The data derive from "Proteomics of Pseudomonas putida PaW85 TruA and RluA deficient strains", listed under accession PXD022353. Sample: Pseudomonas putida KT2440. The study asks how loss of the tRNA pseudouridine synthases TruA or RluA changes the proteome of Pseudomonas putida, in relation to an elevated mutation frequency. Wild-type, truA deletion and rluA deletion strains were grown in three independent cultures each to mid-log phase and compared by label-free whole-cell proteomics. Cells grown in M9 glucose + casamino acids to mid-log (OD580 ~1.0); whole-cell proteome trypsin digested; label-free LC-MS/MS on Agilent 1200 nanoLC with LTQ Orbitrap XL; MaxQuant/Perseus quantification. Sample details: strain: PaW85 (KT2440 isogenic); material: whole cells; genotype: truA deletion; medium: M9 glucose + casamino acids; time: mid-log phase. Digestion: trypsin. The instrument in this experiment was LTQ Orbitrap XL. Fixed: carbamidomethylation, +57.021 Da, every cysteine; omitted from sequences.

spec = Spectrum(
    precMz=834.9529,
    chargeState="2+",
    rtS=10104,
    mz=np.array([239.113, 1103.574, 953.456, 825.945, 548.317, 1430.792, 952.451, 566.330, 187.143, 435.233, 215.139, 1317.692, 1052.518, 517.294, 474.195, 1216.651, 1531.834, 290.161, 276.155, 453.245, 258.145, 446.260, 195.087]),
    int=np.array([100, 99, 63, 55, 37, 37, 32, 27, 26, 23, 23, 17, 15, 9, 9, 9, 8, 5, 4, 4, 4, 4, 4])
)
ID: HTLTLPFNDIAAVEK (99%)
Modified residues: none
Molecular formula: C76H121N19O23
Calculated monoisotopic mass: 1667.8883 Da
Error: +1.8 ppm
Bonds covered: 8 of 14
Protein match: Glutamate-1-semialdehyde 2,1-aminomutase (hemL, Q88DP0)
Protein positions: 175-189
Species: Pseudomonas putida
Observed mass: 1667.891 Da
Order not fixed by the main ion series: P6-I10, A12-V13, E14-K15
Fragment ions:
TL-28 internal	187.143
TL internal	215.139
b2	239.113
y2-18	258.145
y2	276.155
b4-18	435.233
y4	446.260
b4	453.245
PFND internal	474.195
y5	517.294
b5-18	548.317
b5	566.330
parent-18^2+	825.945
y10	1103.574
y11	1216.651
y12	1317.692
y13	1430.792
y14	1531.834